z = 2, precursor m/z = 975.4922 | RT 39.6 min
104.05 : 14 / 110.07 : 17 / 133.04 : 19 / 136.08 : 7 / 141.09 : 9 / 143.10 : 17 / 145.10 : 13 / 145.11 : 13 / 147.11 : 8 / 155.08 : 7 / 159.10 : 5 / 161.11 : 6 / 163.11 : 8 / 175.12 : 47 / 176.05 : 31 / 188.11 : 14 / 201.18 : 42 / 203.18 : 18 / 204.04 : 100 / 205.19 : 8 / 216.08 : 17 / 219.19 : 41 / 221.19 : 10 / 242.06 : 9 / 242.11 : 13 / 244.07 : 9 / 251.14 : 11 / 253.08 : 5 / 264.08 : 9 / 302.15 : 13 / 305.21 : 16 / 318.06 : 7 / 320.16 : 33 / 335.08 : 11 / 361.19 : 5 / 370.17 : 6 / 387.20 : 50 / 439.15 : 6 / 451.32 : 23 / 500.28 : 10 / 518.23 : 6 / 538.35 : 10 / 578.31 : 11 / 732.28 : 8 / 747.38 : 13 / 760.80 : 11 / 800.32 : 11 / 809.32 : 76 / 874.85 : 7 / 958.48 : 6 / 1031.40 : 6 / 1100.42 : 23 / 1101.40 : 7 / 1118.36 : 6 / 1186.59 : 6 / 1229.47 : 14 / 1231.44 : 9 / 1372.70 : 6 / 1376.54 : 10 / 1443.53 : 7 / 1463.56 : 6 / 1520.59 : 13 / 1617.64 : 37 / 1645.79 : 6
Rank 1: (+304.21)-TGDSVGPGIDGEIC(+57.02)IR
Probability: 90%
Modifications: an iTRAQ 8-plex tag on the N-terminus and carbamidomethylation on C14
Monoisotopic mass: 1948.9831 Da
Mass error: -6.8 ppm
Explained intensity: 10%
Cleavages seen: 4 of 15
Taxon: Penaeus vannamei
Neutral mass: 1948.970 Da
Residues the ladder does not order: T1-D3, S4-V5, G6-D10, G11-I15
Explained peaks: y1 = 175.12; y6 = 747.38; y11 = 1186.59; y13 = 1372.70; b3 = 578.31; y8-17 = 958.48; C(cam) immonium = 133.04

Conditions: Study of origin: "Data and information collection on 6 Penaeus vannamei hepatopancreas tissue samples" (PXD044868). The sample was obtained from Penaeus vannamei. Conditions of this sample: material: hepatopancreas; treatment: white spot syndrome virus infection; time: 12 h post infection. Digestion: trypsin. MS used: Q Exactive HF.